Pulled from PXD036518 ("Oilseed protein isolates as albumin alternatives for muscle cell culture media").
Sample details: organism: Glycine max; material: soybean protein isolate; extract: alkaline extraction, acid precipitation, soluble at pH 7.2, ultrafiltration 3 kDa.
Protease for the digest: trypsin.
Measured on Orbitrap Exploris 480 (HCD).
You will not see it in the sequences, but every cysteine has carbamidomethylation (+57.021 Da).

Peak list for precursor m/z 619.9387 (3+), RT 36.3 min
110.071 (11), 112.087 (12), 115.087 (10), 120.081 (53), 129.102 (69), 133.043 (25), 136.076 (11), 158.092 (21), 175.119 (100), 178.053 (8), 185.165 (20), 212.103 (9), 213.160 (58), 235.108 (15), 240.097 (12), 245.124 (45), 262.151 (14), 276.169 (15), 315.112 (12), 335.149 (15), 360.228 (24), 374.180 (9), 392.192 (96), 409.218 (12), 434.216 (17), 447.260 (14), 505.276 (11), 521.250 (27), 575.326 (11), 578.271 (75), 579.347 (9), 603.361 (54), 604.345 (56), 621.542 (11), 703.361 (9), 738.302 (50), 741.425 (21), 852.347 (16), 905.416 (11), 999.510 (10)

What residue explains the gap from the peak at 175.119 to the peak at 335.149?
A residue mass of 160.031, that of cysteine (C) with carbamidomethylation, matches the observed gap of 160.030.

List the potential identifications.
FKGPCLSDTNCGSVCR
Confidence: 0.99

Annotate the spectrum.
175.119 y1
578.271 y5
120.081 imm(F)
738.302 y6
521.250 y4
133.043 imm(C(cam))
158.092 y1-NH3
434.216 y3
852.347 y7
335.149 y2
276.169 b2
315.112 int(GPC)
112.087 imm(R-NH3)
905.416 b8
703.361 b6

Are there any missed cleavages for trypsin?
Cleavage was missed after K2, for a total of 1.

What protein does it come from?
Knottins-like domain-containing protein (LOC100798577, K7L949, Glycine max), residues 41 to 56 (shared; other genes: 2).